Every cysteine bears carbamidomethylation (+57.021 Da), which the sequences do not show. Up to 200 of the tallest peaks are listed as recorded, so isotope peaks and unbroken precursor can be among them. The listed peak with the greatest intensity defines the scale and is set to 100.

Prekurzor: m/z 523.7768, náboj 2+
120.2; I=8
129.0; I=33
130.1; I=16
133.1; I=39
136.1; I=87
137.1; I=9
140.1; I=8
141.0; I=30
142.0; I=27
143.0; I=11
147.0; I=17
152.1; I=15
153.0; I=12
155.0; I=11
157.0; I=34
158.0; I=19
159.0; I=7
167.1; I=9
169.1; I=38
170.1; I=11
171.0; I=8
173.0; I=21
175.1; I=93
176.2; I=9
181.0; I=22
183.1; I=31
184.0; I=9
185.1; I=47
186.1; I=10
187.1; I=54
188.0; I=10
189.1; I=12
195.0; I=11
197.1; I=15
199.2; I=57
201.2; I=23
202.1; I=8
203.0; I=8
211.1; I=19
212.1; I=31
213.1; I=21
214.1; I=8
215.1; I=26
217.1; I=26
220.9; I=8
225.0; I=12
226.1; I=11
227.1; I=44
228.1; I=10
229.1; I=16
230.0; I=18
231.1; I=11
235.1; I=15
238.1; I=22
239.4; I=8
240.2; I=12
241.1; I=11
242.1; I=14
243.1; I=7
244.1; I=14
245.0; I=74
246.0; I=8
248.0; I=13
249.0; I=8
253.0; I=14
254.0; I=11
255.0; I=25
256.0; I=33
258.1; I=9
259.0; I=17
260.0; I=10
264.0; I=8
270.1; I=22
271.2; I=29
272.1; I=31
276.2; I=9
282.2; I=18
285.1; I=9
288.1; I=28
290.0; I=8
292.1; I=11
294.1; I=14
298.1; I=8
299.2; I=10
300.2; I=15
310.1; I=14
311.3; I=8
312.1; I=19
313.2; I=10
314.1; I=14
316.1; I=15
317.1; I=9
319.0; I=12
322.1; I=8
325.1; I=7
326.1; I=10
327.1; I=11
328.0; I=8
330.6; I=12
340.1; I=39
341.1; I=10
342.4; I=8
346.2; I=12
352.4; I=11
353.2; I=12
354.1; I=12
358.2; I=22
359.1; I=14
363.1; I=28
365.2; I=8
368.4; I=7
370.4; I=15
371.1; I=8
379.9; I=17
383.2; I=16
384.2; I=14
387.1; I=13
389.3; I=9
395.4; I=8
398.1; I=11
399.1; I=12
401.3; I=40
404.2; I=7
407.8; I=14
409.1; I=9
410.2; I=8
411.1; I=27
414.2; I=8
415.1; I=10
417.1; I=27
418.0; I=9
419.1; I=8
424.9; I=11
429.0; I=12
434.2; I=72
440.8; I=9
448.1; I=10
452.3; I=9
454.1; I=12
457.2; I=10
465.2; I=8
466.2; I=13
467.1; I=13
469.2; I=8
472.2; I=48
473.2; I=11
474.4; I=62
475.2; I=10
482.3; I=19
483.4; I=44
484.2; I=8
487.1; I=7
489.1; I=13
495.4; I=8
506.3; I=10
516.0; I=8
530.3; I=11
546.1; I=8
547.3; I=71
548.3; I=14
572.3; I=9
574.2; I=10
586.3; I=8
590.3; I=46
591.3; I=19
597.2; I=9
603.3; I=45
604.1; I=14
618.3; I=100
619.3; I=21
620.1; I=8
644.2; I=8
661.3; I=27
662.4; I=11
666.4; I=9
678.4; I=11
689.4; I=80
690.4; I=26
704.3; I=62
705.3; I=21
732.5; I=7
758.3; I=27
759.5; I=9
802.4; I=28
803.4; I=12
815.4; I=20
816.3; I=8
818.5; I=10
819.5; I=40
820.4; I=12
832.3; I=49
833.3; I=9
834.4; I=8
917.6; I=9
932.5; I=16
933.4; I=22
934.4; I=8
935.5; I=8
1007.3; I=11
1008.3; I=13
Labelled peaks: 157.0: y1-H2O; 175.1: y1; 227.1: b2-H2O; 245.0: b2; 276.2: y2; 340.1: b3-H2O; 358.2: b3; 363.1: y3; 411.1: b4-H2O; 434.2: y4; 547.3: y5; 548.3: y5 iso1; 618.3: y6; 619.3: y6 iso1; 689.4: y7; 690.4: y7 iso1; 802.4: y8; 803.4: y8 iso1
Shortlist:
* EDLAALASTR	0.99
Modified residues: none; Molecular formula: C43H75N13O17; Error: -1.3 ppm; Share of listed intensity explained: 21%; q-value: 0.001; Source protein: 5-azacytidine induced gene 1 (Predicted), isoform CRA_a (Cep131, A6HLA8); Protein's organism: Rattus norvegicus; Observed mass: 1045.539 Da

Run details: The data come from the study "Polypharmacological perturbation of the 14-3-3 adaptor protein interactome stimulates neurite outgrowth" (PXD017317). The sample material stems from Rattus norvegicus. Experimental condition: material: cortical neuron lysate; time: 7 days in vitro; extract: GST-14-3-3 epsilon pull-down. Digestion was done with trypsin. Spectra from Orbitrap Fusion. The fragment scans are low resolution (about ±0.5 m/z).